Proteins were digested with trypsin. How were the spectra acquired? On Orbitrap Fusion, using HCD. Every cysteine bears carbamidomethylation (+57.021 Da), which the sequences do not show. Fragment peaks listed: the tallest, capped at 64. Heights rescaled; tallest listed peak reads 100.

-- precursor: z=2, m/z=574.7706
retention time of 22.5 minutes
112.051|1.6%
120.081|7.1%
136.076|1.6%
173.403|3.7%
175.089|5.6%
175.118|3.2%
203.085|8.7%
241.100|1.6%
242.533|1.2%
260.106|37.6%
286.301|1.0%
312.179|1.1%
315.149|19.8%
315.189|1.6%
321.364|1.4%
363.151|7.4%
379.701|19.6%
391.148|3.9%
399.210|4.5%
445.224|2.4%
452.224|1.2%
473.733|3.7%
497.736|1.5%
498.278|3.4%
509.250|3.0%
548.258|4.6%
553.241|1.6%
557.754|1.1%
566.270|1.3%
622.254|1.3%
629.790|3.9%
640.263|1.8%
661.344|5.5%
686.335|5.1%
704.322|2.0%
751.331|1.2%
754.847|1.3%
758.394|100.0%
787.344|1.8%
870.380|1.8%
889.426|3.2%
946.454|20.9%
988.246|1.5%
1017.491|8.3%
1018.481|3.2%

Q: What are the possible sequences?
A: MAGMPYVSHR
ID confidence: 99%

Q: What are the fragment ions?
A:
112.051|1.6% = unassigned
120.081|7.1% = unassigned
136.076|1.6% = immonium Y
173.403|3.7% = unassigned
175.089|5.6% = a2+
175.118|3.2% = y1+
203.085|8.7% = b2+
241.100|1.6% = unassigned
242.533|1.2% = unassigned
260.106|37.6% = b3+
286.301|1.0% = unassigned
312.179|1.1% = y2+
315.149|19.8% = unassigned
315.189|1.6% = unassigned
321.364|1.4% = unassigned
363.151|7.4% = a4+
379.701|19.6% = y6++
391.148|3.9% = b4+
399.210|4.5% = y3+
445.224|2.4% = y7++
452.224|1.2% = unassigned
473.733|3.7% = y8++
497.736|1.5% = unassigned
498.278|3.4% = y4+
509.250|3.0% = y9++
548.258|4.6% = unassigned
553.241|1.6% = unassigned
557.754|1.1% = unassigned
566.270|1.3% = unassigned
622.254|1.3% = unassigned
629.790|3.9% = unassigned
640.263|1.8% = unassigned
661.344|5.5% = y5+
686.335|5.1% = unassigned
704.322|2.0% = unassigned
751.331|1.2% = unassigned
754.847|1.3% = unassigned
758.394|100.0% = y6+
787.344|1.8% = unassigned
870.380|1.8% = unassigned
889.426|3.2% = y7+
946.454|20.9% = y8+
988.246|1.5% = unassigned
1017.491|8.3% = y9+
1018.481|3.2% = unassigned